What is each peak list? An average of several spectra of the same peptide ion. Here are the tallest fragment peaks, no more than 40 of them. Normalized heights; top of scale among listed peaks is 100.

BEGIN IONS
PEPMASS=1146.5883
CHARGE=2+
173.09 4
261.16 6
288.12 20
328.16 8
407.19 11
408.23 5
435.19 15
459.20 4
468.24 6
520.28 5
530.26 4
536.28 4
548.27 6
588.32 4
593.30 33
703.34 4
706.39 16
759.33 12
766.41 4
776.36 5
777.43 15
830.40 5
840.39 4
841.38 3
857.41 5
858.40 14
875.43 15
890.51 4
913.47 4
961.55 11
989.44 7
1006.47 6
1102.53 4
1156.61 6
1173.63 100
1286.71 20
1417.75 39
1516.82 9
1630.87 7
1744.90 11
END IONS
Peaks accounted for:
y2 +NK 261.16
y3 +F 408.23
y4 +Q 536.28
y5 +G 593.30
y6 +I 706.39
y7 +A 777.43
y8 +L 890.51
y9 +A 961.55
y11 +PD 1173.63
y12 +I 1286.71
y13 +M 1417.75
y14 +V 1516.82
y15 +N 1630.87
y16 +N 1744.90
b2 +TA 173.09
b3 +D 288.12
b4 +F 435.19
b5 +I 548.27
b7 +NN 776.36
b8 +V 875.43
b9 +M 1006.47
y11-NH3 1156.61
b5-H2O 530.26
b7-NH3 759.33
b8-H2O 857.41
b8-NH3 858.40
b9-NH3 989.44
b10-NH3 1102.53
a4 407.19
a5 520.28
int NNV 328.16
int NNVM 459.20
int PDALA 468.24
Best hit: TADFINNVMIPDALAIGQFNK
Posterior probability: 0.99
Molecular formula: C103H162N26O31S
Monoisotopic mass: 2291.1620 Da
Share of listed intensity explained: 94%
Bonds covered: 17 of 20
Protein match: Hydrogenase-1 large chain (hyaB, P0ACD8)
Order not shown by the fragments: T1-A2, P11-D12, N20-K21

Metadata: Source organism: Escherichia coli. The fragments were produced by HCD.